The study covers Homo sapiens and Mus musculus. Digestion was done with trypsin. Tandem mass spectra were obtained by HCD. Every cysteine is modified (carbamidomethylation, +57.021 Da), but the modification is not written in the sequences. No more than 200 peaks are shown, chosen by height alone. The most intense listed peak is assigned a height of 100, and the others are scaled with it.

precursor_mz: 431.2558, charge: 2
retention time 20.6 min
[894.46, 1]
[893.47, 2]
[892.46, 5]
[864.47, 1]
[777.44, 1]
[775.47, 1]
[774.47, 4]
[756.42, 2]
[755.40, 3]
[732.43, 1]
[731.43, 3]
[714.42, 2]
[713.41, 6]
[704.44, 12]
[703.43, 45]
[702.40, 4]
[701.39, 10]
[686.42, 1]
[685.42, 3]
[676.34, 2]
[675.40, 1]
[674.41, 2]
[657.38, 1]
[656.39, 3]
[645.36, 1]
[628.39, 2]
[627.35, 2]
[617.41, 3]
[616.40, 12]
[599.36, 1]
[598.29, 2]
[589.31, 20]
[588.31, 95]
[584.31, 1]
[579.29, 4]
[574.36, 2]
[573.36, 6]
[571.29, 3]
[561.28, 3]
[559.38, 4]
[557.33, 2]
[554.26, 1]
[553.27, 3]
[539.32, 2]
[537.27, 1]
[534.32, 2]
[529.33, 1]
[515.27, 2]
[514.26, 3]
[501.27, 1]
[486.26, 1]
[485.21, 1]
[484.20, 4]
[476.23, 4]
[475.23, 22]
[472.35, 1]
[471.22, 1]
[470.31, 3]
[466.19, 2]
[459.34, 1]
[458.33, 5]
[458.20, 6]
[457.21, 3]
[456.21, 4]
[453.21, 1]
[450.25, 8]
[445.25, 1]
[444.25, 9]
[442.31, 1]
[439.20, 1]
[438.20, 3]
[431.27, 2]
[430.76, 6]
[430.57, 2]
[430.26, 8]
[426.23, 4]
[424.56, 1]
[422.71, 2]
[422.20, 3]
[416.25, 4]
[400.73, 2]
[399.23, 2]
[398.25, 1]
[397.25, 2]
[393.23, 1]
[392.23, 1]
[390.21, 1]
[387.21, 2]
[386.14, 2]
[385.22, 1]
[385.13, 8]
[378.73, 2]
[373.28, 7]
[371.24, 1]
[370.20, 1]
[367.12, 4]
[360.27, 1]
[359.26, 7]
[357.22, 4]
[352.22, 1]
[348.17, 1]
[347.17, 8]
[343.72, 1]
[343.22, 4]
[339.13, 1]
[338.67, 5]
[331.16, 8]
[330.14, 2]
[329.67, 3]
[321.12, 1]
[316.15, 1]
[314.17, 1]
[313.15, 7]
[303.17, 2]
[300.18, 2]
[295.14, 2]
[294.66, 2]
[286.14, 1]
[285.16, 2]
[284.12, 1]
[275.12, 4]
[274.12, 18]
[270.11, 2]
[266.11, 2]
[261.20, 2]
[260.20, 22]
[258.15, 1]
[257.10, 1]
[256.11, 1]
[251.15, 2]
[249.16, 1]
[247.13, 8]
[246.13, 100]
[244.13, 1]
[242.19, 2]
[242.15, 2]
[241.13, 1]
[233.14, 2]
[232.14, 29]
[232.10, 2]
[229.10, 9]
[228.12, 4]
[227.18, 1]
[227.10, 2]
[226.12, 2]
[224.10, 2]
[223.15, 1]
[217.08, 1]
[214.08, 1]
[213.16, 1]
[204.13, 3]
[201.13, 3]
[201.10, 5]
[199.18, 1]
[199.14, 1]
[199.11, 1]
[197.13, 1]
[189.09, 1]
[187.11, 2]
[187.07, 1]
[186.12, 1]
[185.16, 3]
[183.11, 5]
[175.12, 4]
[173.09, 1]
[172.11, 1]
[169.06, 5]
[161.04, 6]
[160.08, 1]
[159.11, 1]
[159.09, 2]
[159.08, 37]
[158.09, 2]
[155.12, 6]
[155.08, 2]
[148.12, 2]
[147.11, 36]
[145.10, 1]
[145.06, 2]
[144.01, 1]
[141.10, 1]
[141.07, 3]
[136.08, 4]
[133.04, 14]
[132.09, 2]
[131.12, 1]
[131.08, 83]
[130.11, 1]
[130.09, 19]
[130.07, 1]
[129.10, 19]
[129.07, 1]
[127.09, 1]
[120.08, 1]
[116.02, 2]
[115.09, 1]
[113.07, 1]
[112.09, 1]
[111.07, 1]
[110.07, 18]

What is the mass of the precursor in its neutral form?
Using (m/z − 1.00728) × 2, the mass is 860.497 Da.

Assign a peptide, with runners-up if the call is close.
  SASGSVILK (prob. 0.99)

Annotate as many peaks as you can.
129.10 y1-H2O | 130.09 y1-NH3 | 130.11 y1-H2O iso1 | 131.08 a2 | 132.09 a2 iso1 | 141.07 b2-H2O | 147.11 y1 | 148.12 y1 iso1 | 159.08 b2 | 160.08 b2 iso1 | 226.12 int GSV-H2O | 242.19 y2-H2O | 244.13 int GSV | 260.20 y2 | 261.20 y2 iso1 | 331.16 int SGSV | 343.22 y7-H2O 2+ | 343.72 y7-H2O 2+ iso1 | 352.22 y7 2+ | 373.28 y3 | 378.73 y8-H2O 2+ | 471.22 b6-H2O | 472.35 y4 | 559.38 y5 | 584.31 b7-H2O | 616.40 y6 | 617.41 y6 iso1 | 685.42 y7-H2O | 686.42 y7-H2O iso1 | 703.43 y7 | 704.44 y7 iso1 | 774.47 y8 | 775.47 y8 iso1
Another precursor seems to contribute: EGPEGFAR, charge 2, m/z 431.71; its peaks: 175.12 y1 | 187.07 b2 | 284.12 b3 | 393.23 y3 | 450.25 y4 | 579.29 y5 | 676.34 y6